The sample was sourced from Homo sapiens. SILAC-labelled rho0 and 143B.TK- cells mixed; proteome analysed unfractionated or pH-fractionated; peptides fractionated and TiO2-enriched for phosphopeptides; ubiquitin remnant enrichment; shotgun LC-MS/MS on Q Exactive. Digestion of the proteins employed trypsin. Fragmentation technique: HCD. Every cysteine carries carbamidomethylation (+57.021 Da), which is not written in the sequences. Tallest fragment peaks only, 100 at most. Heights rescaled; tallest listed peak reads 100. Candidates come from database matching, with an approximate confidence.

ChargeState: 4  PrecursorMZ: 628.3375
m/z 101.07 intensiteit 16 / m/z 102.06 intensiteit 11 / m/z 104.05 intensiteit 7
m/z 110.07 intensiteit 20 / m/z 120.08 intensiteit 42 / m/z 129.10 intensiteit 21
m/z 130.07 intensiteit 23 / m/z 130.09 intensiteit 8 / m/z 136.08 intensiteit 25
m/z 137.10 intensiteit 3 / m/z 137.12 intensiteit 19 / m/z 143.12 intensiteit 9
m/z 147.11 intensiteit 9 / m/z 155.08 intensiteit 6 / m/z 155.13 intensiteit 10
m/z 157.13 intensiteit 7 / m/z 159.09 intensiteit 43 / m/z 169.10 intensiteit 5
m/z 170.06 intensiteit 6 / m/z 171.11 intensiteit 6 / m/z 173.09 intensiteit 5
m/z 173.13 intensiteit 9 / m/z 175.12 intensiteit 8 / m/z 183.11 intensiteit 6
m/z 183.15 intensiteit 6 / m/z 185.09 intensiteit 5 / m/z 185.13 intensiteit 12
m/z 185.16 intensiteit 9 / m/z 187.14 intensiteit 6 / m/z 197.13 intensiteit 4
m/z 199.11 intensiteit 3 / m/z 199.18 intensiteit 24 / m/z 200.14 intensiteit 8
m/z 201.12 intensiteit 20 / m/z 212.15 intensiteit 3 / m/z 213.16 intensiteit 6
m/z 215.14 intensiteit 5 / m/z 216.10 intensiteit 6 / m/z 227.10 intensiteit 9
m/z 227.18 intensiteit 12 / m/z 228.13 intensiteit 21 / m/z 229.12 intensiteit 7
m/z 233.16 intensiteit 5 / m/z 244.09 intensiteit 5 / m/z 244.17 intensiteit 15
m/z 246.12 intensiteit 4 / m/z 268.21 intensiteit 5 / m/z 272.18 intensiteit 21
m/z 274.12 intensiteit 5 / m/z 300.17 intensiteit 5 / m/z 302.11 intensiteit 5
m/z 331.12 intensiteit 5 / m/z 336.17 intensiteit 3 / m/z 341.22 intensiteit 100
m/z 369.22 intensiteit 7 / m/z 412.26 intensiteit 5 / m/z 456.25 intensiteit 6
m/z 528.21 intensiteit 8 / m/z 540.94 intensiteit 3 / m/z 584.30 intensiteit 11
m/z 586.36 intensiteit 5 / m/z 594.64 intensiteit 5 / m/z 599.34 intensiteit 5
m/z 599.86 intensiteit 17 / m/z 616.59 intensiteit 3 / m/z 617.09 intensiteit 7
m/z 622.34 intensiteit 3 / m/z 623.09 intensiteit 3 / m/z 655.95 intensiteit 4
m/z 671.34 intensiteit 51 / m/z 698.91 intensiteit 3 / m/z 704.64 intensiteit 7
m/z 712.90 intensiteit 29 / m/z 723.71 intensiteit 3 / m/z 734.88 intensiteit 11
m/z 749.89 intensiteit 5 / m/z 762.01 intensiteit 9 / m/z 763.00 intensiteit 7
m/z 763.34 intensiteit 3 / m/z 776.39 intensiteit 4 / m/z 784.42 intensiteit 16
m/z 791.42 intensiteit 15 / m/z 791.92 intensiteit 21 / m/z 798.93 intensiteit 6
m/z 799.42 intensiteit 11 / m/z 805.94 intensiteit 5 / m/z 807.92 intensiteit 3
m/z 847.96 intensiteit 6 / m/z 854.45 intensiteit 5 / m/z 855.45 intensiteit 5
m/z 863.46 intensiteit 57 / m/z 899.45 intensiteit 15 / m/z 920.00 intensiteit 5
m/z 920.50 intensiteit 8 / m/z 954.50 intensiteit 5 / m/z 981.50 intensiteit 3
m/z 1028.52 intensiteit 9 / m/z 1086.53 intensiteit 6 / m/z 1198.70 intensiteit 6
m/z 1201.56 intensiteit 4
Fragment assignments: 101.07 = Q immonium; 102.06 = E immonium; 110.07 = H immonium; 129.10 = y1-H2O; 130.09 = y1-NH3; 147.11 = y1; 157.13 = internal LA-CO; 159.09 = W immonium; 171.11 = y3²⁺; 173.13 = internal IS-CO; 183.11 = internal IS-H2O; 185.13 = internal LA; 197.13 = internal PV; 199.11 = internal PE-CO; 199.18 = internal LL-CO; 200.14 = a2; 201.12 = internal IS; 216.10 = internal SQ; 227.10 = internal PE; 227.18 = internal LL; 228.13 = b2; 229.12 = internal DI; 244.09 = internal QD; 244.17 = y2; 274.12 = internal WD-CO; 302.11 = internal WD; 331.12 = internal SQD; 336.17 = y6²⁺; 341.22 = b3; 412.26 = internal NLLA; 456.25 = y4; 528.21 = internal PEWD; 584.30 = y5; 599.86 = b11²⁺; 671.34 = y6; 712.90 = b13²⁺; 723.71 = b19³⁺; 784.42 = y7; 799.42 = y21³⁺; 805.94 = b14²⁺; 854.45 = b15-H2O²⁺; 863.46 = b15²⁺; 899.45 = y8; 920.00 = b16²⁺; 920.50 = b16²⁺ iso1; 954.50 = b17-H2O²⁺; 1028.52 = y18²⁺; 1198.70 = b11
Proposed peptide: LNLLAHSRPPVPEWDISQDPPK at M+1 (prob. 0.90)
Modified residues: none
Elemental formula: C114H177N31O33
Bonds covered: 14 of 21
Protein's organism: Homo sapiens
Measured neutral mass: 2509.321 Da (M+1 peak)
Order not shown by the fragments: A5-V11, P12-E13